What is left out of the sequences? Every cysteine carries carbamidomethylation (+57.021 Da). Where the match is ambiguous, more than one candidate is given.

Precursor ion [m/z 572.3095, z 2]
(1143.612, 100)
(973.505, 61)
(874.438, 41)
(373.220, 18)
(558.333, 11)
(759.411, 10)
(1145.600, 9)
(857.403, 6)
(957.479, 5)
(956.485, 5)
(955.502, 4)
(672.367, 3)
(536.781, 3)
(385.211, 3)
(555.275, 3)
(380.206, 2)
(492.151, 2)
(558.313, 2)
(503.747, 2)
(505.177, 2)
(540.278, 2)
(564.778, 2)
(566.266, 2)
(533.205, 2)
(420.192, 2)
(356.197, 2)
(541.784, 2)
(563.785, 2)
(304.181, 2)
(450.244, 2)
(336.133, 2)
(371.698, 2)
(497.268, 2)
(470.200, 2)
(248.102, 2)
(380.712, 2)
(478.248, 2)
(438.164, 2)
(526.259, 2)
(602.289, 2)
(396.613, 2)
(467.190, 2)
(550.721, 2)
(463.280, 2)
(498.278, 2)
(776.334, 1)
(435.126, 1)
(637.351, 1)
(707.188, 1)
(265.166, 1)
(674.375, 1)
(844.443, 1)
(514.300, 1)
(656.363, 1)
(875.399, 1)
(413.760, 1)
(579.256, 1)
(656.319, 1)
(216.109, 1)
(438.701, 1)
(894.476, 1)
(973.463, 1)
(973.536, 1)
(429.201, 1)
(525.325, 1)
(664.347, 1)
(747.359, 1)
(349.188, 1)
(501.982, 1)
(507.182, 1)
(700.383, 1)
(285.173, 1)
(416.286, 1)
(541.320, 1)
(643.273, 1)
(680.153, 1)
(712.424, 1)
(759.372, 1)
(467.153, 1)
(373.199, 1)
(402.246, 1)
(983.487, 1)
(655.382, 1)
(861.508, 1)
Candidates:
  AVVDSNGKPTR 0.99
PTMs: none; Explained intensity: 72%; Measured neutral mass: 1142.604 Da
Explained peaks: 356.197 [y3-NH3] | 371.698 [y7-NH3++] | 373.220 [y3] | 380.206 [y7++] | 385.211 [b4] | 429.201 [y8-NH3++] | 478.248 [y9-H2O++] | 536.781 [y10++] | 541.320 [y5-NH3] | 558.333 [y5] | 563.785 [p-NH3++] | 672.367 [y6] | 759.411 [y7] | 857.403 [y8-NH3] | 874.438 [y8] | 955.502 [y9-H2O] | 956.485 [y9-NH3] | 973.505 [y9] | 1143.612 [p]

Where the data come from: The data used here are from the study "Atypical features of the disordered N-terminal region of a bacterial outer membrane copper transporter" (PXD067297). Sample: Caulobacter vibrioides NA1000. Experimental condition: strain: NA1000; medium: PYE. The enzyme used for digestion was trypsin. Instrument used: timsTOF Pro.